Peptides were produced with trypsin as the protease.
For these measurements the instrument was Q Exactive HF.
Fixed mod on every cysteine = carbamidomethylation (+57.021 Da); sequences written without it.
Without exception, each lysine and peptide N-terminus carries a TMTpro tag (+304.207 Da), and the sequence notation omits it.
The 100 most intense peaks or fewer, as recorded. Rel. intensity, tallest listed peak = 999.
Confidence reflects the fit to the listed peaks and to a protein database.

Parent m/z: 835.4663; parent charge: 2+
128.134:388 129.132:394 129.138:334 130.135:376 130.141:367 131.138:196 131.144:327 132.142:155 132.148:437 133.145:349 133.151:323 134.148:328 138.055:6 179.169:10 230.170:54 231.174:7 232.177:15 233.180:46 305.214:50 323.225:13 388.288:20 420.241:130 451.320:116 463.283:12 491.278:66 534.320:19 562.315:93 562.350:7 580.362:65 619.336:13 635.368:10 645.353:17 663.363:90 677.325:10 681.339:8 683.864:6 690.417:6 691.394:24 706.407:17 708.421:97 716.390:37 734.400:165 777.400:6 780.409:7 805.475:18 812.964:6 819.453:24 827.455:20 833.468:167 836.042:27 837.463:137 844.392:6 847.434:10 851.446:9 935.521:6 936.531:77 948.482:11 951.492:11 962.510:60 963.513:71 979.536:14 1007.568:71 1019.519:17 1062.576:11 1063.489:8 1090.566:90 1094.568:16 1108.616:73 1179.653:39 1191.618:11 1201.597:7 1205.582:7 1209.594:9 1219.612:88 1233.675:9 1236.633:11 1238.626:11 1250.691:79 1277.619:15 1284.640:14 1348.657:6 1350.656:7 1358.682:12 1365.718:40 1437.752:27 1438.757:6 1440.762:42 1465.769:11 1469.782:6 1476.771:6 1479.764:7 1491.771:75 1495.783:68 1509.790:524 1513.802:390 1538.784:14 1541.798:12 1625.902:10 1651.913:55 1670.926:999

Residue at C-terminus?
Lysine, written K.

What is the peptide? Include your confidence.
DAATAVEQEK
How sure: 0.99

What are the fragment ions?
reporter	132.15
reporter	129.13
reporter	128.13
reporter	130.14
reporter	130.14
reporter	133.15
reporter	129.14
reporter	134.15
reporter	131.14
reporter	133.15
reporter	131.14
b6	833.47
b5	734.40
reporter	132.14
y4	837.46
b1	420.24
y1	451.32
y3	708.42
b3	562.32
b4	663.36
b8	1090.57
b9	1219.61
y9	1250.69
y5	936.53
y7	1108.62
y6	1007.57
b7+i	963.51
b2	491.28
y2	580.36
b7	962.51
whole tag	305.21
y8	1179.65
b5-H2O	716.39
y4-H2O	819.45
y3-NH3	691.39
a3	534.32
a6	805.48
b4-H2O	645.35
a5	706.41
a2	463.28
a8	1062.58
a9	1191.62
a4	635.37
y9-NH3	1233.68
b9-H2O	1201.60
y2-H2O	562.35

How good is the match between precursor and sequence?
Theoretical m/z = 835.4663, thus error = +0.1 ppm.

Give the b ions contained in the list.
b1, b2, b3, b4, b5, b6, b7, b8 and b9.